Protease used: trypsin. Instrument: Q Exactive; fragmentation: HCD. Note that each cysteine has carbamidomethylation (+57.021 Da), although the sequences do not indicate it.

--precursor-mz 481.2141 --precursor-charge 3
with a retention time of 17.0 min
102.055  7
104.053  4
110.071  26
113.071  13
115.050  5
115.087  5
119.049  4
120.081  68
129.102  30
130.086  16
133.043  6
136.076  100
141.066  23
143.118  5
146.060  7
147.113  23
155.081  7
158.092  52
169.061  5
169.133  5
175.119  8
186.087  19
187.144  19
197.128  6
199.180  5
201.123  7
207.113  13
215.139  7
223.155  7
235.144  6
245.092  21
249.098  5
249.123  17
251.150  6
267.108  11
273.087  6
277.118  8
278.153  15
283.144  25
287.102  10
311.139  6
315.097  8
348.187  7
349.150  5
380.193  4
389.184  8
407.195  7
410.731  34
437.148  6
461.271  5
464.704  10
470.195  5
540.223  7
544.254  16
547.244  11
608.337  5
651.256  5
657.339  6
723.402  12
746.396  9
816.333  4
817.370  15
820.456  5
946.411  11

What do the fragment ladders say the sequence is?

Precursor m/z = 481.2141, charge = 3+, neutral mass = 1440.620 Da.

y series, reading in from the C-terminus, initial value water plus a proton (19.018):
y1 147.113: +128.095 = K
y2 278.153: +131.040 = M
y3 407.195: +129.042 = E
y4 544.254: +137.059 = H
y5 657.339: +113.085 = L/I
y6 817.370: +160.031 = C(+57.02)
y7 946.411: +129.041 = E
Taking the last y ion from MH+ leaves 495.22 = an unresolved gap

b ions: N-terminus first, starting mass one proton (1.007):
b2 186.087: +185.080 = a gap, perhaps A + N, or G + Q
b3 349.150: +163.063 = Y

Between the cleavages of b 349.150 and y 946.411, by the precursor mass: 147.07 = F

Sequence with mass gaps: [185.080]YFECLHEMK. Leu and Ile weigh the same, so both are written L.

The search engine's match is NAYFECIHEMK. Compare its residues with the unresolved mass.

185.080 Da is NA, whose residues add up to 185.080.
The whole peptide comes to 1440.617 Da, against 1440.620 measured.

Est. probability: 99%
Annotated peaks: 147.113 [y1 +K]; 278.153 [y2 +M]; 407.195 [y3 +E]; 544.254 [y4 +H]; 657.339 [y5 +I]; 817.370 [y6 +C]; 946.411 [y7 +E]; 547.244 [y8^2+ +F]; 186.087 [b2 +NA]; 349.150 [b3 +Y]; 129.102 [y1-H2O]; 130.086 [y1-NH3]; 389.184 [y3-H2O]; 464.704 [y7-H2O^2+]; 169.061 [b2-NH3]; 158.092 [a2]; 223.155 [internal IH-CO]; 249.098 [internal HE-H2O]; 249.123 [internal FE-CO]; 251.150 [internal IH]; 267.108 [internal HE]; 277.118 [internal FE]; 283.144 [internal YF-CO]; 311.139 [internal YF]; 380.193 [internal IHE]; 437.148 [internal FEC]; 540.223 [internal ECIH]; 102.055 [immonium E]; 104.053 [immonium M]; 110.071 [immonium H]; 120.081 [immonium F]; 133.043 [immonium C(cam)]; 136.076 [immonium Y]